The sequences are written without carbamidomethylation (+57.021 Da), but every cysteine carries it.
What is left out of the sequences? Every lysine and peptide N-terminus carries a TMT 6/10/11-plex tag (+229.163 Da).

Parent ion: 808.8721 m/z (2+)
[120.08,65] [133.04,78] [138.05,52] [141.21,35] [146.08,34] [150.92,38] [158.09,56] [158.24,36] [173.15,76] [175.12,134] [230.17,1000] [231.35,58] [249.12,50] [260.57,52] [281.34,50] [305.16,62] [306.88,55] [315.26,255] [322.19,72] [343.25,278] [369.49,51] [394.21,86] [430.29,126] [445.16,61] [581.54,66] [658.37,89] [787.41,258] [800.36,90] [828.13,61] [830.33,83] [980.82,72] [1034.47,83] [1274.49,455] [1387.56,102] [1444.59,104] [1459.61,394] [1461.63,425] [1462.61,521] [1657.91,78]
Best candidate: LSNNECSCTFR
Match probability: 0.99
Competing matches: none
Chemical formula: C62[13C]4H106N19[15N]O23S2 | Calculated mass: 1615.7286 Da | Bond coverage: 7 of 10 | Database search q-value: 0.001 | Source protein: Granulocyte-macrophage colony-stimulating factor receptor subunit alpha (CSF2RA, P15509) | Neutral mass: 1615.730 Da
Fragment matches:
- cleaved tag, 230.17
- y10, 1274.49
- b1, 343.25
- b5, 787.41
- a1, 315.26
- y1, 175.12
- b2, 430.29
- parent-NH3++, 800.36
- b4, 658.37
- b7, 1034.47
- y6, 830.33
- immonium C(cam), 133.04
- y2, 322.19
- immonium F, 120.08
- y2-NH3, 305.16
- int SNNE, 445.16
- y1-NH3, 158.09

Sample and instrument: Biological source: Homo sapiens. Sample details: material: lung tissue; clinical group: never-smoker lung adenocarcinoma without EGFR or ALK alteration; extract: tryptic peptides, high-pH reversed-phase fraction, global proteome; fraction: 11. The digest was prepared with trypsin. Acquired on Q Exactive with HCD.